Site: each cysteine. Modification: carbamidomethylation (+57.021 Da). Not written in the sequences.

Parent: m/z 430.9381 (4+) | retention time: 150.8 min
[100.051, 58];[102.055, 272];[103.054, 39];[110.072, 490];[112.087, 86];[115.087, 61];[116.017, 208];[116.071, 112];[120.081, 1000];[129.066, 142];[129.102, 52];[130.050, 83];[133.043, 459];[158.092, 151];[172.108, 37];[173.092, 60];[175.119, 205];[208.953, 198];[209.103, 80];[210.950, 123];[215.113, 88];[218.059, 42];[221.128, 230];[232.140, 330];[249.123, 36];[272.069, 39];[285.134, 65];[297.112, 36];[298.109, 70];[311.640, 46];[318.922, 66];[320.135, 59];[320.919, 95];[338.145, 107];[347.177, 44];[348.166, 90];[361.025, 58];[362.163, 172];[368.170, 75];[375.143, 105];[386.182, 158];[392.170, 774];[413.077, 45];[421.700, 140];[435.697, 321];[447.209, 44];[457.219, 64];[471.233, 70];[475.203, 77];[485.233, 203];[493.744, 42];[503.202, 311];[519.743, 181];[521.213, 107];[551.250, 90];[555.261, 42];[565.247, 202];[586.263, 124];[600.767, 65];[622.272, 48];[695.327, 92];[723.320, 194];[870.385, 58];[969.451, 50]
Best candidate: TFHAEHFVCAECGR (99%)
Mods: only the fixed ones
Mass error: -0.8 ppm
Matched intensity: 74%
Backbone bonds with an ion: 12 of 13
Protein match: BMA-PXL-1, isoform d (Bma-pxl-1, A0A0K0J619)
Location: 246-259
Species: Brugia malayi
Observed mass: 1719.723 Da
Fragment annotation: 175.119 -> y(1) | 232.140 -> y(2) | 392.170 -> y(3) | 521.213 -> y(4) | 249.123 -> b(2) | 386.182 -> b(3) | 457.219 -> b(4) | 586.263 -> b(5) | 723.320 -> b(6) | 362.163 -> b(6) 2+ | 870.385 -> b(7) | 435.697 -> b(7) 2+ | 969.451 -> b(8) | 485.233 -> b(8) 2+ | 565.247 -> b(9) 2+ | 600.767 -> b(10) 2+ | 158.092 -> y(1)-NH3 | 215.113 -> y(2)-NH3 | 375.143 -> y(3)-NH3 | 503.202 -> y(4)-H2O | 368.170 -> b(3)-H2O | 221.128 -> a(2) | 695.327 -> a(6) | 209.103 -> int HA | 218.059 -> int CG | 285.134 -> int FH | 320.135 -> int HAE-H2O | 338.145 -> int HAE | 475.203 -> int HAEH | 102.055 -> immonium E | 110.072 -> immonium H | 112.087 -> immonium R-NH3 | 120.081 -> immonium F | 133.043 -> immonium C(cam)

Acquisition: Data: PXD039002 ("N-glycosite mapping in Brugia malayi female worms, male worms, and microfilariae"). This sample is of Brugia malayi origin. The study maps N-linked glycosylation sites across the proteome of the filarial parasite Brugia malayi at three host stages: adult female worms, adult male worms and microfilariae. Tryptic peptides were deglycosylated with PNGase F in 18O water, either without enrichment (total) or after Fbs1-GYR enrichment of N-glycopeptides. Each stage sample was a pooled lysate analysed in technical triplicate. Conditions of this sample: material: whole worms; time: adult male; treatment: PNGase F deglycosylation in 18O water; extract: total tryptic peptides (no enrichment). Protease used: trypsin. Instrument used: Q Exactive.